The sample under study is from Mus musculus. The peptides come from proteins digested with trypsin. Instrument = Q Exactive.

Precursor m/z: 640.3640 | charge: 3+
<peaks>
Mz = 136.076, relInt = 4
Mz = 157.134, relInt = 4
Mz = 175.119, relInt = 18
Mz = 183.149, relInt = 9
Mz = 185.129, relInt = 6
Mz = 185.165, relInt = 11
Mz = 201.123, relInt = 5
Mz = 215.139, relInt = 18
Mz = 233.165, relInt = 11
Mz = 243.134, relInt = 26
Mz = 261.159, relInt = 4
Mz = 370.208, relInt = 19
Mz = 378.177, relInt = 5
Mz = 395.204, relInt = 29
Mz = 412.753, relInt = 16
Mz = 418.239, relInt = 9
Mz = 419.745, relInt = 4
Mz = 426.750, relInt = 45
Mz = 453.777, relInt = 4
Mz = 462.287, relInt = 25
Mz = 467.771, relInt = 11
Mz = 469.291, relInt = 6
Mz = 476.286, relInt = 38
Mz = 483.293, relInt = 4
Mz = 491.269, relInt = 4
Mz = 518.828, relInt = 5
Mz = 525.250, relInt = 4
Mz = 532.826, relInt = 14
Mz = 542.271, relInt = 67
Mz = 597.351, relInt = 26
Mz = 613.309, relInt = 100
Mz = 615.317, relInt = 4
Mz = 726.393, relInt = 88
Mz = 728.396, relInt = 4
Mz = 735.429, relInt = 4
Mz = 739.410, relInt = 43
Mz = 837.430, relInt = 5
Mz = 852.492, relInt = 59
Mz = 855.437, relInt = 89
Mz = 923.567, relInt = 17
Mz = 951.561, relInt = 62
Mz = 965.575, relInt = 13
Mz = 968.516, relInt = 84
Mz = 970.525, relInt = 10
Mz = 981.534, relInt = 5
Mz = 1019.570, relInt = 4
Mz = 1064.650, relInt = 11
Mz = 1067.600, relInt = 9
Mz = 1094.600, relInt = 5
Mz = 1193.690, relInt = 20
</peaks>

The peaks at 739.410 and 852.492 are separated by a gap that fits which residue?
That is a gap of 113.082, so it matches leucine or isoleucine (L/I) (residue mass 113.084).

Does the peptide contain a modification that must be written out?
None to report.

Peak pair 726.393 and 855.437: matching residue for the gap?
The residue matching the gap of 129.044 is glutamate (E), residue mass 129.043.

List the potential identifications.
KRPIEDLVLELAFGYR 0.99

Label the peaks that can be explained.
y5 613.31, y7 855.44, y6 726.39, y8 968.52, y4 542.27, b8 951.56, b7 852.49, b7 2+ 426.75, b6 739.41, b8 2+ 476.29, y3 395.20, int. IE 243.13, b10 2+ 597.35, b10 1193.69, b6 2+ 370.21, y1 175.12, int. IE-CO 215.14, a8 923.57, b9 2+ 532.83, b8-NH3 2+ 467.77, b9 1064.65, b7-NH3 2+ 418.24, int. LA 185.13, y3-NH3 378.18, y7-H2O 837.43, immonium Y 136.08, int. LA-CO 157.13, y4-NH3 525.25

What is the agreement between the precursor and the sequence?
Compared with the calculated m/z (640.3632), the error amounts to +1.3 ppm.

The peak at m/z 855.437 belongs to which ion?
m/z 855.437 is due to y7, that is, the last 7 residues (ELAFGYR), charge 1+.

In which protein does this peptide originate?
Echinoderm microtubule-associated protein-like 5 (Eml5, Q8BQM8), residues 1365 to 1380.

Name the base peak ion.
For m/z 613.309, the assignment is y5: the last 5 residues (AFGYR), charge 1+.